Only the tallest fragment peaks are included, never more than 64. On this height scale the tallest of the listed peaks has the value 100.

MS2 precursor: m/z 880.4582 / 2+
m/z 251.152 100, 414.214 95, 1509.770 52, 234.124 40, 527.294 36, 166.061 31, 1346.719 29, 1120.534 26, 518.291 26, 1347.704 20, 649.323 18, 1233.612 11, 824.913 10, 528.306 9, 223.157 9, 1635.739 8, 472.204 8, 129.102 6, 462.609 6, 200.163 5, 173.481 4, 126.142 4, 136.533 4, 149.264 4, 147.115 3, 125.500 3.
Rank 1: IHYLLNEDIMKNEK, secure
Formula: C78H126N20O24S | Monoisotopic mass: 1758.8975 Da | Precursor mass error: +2.5 ppm | Explained intensity: 74% | Protein: Pregnancy zone protein (Pzp, Q61838) | Protein positions: 477-490 | Protein's organism: Mus musculus | Measured neutral mass: 1758.902 Da | Residues the ladder does not order: I1-H2, N6-I9, K11-E13
Identified fragments: b2+ (251.152), b3+ (414.214), y12+ (1509.770), b4+ (527.294), y11+ (1346.719), y9+ (1120.534), y4+ (518.291), y5+ (649.323), y10+ (1233.612), a2+ (223.157), internal LNED (472.204), y1-H2O+ (129.102), y1+ (147.115)

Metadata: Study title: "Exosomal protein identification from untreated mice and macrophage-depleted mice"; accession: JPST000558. Organism of origin: Mus musculus. Sample conditions: material: plasma-derived exosomes; treatment: untreated. Cleavage enzyme: trypsin. The data come from Q Exactive.